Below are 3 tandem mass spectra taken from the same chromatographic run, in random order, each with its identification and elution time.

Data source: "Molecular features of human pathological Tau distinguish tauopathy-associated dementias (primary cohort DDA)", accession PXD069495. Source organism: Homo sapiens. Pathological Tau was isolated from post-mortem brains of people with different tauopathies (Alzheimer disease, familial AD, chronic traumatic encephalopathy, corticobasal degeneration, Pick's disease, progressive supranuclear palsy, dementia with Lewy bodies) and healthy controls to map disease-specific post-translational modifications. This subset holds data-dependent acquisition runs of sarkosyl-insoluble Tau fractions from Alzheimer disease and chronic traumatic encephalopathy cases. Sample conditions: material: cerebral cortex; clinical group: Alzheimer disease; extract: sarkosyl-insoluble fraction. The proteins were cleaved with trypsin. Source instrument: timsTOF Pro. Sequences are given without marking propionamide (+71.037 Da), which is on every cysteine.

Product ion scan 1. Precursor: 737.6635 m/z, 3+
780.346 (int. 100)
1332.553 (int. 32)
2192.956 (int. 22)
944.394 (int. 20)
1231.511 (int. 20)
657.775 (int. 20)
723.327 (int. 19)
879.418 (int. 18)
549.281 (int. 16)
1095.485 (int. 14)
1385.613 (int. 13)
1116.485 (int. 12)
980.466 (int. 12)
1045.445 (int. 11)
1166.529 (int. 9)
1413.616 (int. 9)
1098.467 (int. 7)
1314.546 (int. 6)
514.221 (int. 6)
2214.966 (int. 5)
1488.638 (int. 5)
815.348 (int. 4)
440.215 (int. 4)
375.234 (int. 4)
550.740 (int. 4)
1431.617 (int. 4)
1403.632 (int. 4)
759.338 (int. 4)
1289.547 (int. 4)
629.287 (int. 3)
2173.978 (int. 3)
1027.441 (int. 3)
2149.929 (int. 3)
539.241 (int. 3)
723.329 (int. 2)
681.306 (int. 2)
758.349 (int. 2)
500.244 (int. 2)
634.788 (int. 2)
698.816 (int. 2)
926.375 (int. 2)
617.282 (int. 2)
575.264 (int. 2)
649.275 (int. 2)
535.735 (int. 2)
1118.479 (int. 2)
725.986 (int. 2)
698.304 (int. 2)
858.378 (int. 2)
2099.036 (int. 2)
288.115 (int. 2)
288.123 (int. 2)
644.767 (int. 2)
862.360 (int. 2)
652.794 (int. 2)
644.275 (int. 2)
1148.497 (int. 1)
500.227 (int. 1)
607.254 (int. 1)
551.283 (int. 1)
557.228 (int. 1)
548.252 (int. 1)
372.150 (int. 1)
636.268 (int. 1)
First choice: AGNEKEEGETADTVGCCSLR
Est. probability: 0.99
Could also be: none
Interpreted peaks: 372.150 (b4), 375.234 (y3), 440.215 (y7²⁺), 500.244 (b5), 514.221 (b10-H2O²⁺), 539.241 (y9-H2O²⁺), 548.252 (y9²⁺), 549.281 (y4), 575.264 (y10-NH3²⁺), 607.254 (b12-H2O²⁺), 629.287 (b6), 657.775 (b13-H2O²⁺), 698.816 (y12²⁺), 723.327 (y5), 780.346 (y6), 815.348 (b8), 879.418 (y7), 926.375 (b9-H2O), 944.394 (b9), 980.466 (y8), 1027.441 (b10-H2O), 1045.445 (b10), 1095.485 (y9), 1098.467 (b11-H2O), 1116.485 (b11), 1148.497 (y10-H2O), 1166.529 (y10), 1231.511 (b12), 1314.546 (b13-H2O), 1332.553 (b13), 1403.632 (a14), 1413.616 (b14-H2O), 1431.617 (b14), 1488.638 (b15)
Elution time: 29.2 minutes

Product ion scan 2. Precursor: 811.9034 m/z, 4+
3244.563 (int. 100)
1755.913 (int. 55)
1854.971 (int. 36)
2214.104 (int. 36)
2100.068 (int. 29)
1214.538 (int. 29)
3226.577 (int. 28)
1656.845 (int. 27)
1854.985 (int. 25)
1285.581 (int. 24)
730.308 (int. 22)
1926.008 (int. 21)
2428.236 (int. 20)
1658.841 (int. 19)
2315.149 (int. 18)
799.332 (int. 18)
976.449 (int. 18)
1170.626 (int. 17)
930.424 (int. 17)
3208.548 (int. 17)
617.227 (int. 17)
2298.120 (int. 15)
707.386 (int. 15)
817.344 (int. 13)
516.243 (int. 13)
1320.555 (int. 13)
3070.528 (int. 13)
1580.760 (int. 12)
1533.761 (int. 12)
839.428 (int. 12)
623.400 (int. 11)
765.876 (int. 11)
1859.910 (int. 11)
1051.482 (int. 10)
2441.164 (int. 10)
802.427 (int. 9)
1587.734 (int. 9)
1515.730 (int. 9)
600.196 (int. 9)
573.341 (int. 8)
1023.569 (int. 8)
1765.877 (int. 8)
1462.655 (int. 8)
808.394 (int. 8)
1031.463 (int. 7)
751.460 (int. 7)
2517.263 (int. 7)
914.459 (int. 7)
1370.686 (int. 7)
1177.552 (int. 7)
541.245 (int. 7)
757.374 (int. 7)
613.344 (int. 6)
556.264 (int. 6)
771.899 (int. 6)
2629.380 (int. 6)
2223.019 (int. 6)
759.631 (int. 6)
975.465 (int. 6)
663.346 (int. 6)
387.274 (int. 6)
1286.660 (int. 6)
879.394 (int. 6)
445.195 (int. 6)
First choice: CPTDELSLTNCAVVNEKDFQSGQHVIVR
Est. probability: 0.99
Could also be: none
Interpreted peaks: 387.274 (y3), 445.195 (internal DELS), 556.264 (internal PTDEL), 617.227 (b5), 623.400 (y5), 707.386 (y12²⁺), 730.308 (b6), 751.460 (y6), 771.899 (y13²⁺), 799.332 (b7-H2O), 817.344 (b7), 930.424 (b8), 1023.569 (y9), 1031.463 (b9), 1170.626 (y10), 1370.686 (y24-NH3²⁺), 1656.845 (y14), 1755.913 (y15), 1854.985 (y16), 1926.008 (y17), 2100.068 (y18), 2214.104 (y19), 2298.120 (y20-NH3), 2315.149 (y20), 2428.236 (y21), 3070.528 (y27), 3244.563 (precursor)
Elution time: 77.0 minutes

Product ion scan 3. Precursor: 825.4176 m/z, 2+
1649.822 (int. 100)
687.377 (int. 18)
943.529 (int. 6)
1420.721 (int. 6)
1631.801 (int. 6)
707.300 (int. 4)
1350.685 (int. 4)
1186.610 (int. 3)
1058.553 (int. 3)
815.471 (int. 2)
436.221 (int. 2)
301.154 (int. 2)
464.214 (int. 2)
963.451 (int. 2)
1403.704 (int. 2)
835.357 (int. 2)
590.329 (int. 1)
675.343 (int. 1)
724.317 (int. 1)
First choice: TQAYQDQKPGTSGLR
Est. probability: 0.99
Could also be: none
Interpreted peaks: 301.154 (b3), 436.221 (a4), 464.214 (b4), 590.329 (y6), 675.343 (y12²⁺), 687.377 (y7), 707.300 (b6), 815.471 (y8), 835.357 (b7), 943.529 (y9), 963.451 (b8), 1058.553 (y10), 1186.610 (y11), 1403.704 (y13-NH3), 1420.721 (y13), 1649.822 (precursor)
Elution time: 19.9 minutes